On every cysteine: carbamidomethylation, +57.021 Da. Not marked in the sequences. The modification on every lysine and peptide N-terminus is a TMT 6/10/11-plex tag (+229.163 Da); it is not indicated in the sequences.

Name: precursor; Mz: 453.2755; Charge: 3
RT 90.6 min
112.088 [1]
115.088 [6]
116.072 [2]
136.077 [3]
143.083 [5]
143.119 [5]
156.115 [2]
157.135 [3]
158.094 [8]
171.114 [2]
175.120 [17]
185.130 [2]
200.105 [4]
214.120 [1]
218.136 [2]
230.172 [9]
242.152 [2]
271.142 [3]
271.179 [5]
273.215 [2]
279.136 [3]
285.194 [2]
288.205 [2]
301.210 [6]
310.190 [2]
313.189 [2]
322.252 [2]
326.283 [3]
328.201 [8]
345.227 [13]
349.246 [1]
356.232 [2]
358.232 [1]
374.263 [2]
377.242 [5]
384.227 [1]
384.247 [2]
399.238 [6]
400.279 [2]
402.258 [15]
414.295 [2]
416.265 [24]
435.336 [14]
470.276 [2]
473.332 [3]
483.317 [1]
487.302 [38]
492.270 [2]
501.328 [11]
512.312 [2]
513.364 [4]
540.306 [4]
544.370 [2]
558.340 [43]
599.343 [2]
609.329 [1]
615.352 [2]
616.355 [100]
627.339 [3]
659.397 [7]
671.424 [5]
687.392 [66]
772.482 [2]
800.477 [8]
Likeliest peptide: ATVDALAAAGLR (high)
Molecular formula: C56[13C]4H105N16[15N]O18
Explained intensity: 86%
Cleavages seen: 11 of 11
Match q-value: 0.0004
Precursor neutral mass: 1356.805 Da
Order taken from the database: none
Peak identities: 616.355 (b4); 687.392 (b5); 558.340 (y6); 487.302 (y5); 416.265 (y4); 175.120 (y1); 402.258 (b2); 345.227 (y3); 501.328 (b3); 230.172 (intact tag); 800.477 (b6); 158.094 (y1-NH3); 328.201 (y3-NH3); 659.397 (a5); 301.210 (b1); 115.088 (internal AA-CO); 399.238 (y4-NH3); 671.424 (y7); 143.119 (internal GL-CO); 271.179 (y2-NH3); 143.083 (internal AA); 200.105 (internal AAG); 271.142 (internal AAAG); 157.135 (internal AL-CO); 473.332 (a3); 384.247 (b2-H2O); 772.482 (a6); 273.215 (a1); 171.114 (internal GL); 185.130 (internal AL); 470.276 (y5-NH3); 313.189 (internal AAGL); 288.205 (y2); 374.263 (a2); 242.152 (internal AGL); 112.088 (imm. R-NH3); 214.120 (internal AAA); 483.317 (b3-H2O)

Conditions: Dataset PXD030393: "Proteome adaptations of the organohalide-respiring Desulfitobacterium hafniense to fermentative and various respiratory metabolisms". Sample from Desulfitobacterium hafniense DCB-2. Sample details: strain: DCB-2; material: cells; extract: OFF-Gel peptide fraction; fraction: 04. Protease for the digest: trypsin. Mass spectrometer: Orbitrap Fusion Lumos. Fragmentation method: HCD.